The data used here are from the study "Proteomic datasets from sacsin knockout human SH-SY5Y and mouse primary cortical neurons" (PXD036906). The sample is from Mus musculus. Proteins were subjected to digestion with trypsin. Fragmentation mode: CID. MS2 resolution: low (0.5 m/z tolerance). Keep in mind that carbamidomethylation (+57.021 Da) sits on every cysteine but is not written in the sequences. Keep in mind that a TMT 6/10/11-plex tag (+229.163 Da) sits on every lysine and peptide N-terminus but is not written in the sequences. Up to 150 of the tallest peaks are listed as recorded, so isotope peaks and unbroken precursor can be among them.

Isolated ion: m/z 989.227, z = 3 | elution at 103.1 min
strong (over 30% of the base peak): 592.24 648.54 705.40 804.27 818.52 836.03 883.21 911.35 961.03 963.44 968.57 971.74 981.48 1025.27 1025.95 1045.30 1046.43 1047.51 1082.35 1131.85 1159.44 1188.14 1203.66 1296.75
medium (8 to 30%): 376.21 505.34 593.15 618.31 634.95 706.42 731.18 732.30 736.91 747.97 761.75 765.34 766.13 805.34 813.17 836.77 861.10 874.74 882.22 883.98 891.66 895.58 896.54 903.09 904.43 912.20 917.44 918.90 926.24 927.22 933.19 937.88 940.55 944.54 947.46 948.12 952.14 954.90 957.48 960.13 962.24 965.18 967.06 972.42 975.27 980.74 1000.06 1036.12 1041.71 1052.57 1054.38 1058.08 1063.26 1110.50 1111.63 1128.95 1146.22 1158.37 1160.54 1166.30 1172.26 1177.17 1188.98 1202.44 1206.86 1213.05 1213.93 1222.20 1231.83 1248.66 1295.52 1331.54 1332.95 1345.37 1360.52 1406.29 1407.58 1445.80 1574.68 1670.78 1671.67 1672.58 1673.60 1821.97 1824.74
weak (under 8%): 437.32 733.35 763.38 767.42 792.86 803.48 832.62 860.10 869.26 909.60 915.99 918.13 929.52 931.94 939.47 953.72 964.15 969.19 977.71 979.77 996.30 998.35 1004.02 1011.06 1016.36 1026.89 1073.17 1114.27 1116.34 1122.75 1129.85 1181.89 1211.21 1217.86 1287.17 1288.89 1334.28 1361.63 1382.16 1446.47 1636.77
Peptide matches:
- AGLFLEGQIHPELEGVEIVISEK, almost certain, 99%
Chemical formula: C130[13C]8H223N29[15N]2O40
Explained intensity: 32%
Protein match: BOS complex subunit NOMO1 (Nomo1, Q6GQT9)
Matched peaks: 376.21: y1, 505.34: y2, 592.24: y3, 593.15: y3 iso1, 618.31: b4, 648.54: b10^2, 705.40: y4, 706.42: y4 iso1, 731.18: b5, 804.27: y5, 805.34: y5 iso1, 836.03: y13^2, 882.22: b14^2, 904.43: y14^2, 911.35: b15^2, 917.44: y6 or b7, 961.03: y15^2, 1025.27: y16^2 or b17^2, 1045.30: b8, 1046.43: y7, 1047.51: y7 iso1, 1158.37: b9, 1188.14: b20^2, 1202.44: y9, 1222.20: b21-H2O^2, 1295.52: b10 or b22^2, 1331.54: y10, 1332.95: y22^2, 1670.78: y13, 1671.67: y13 iso1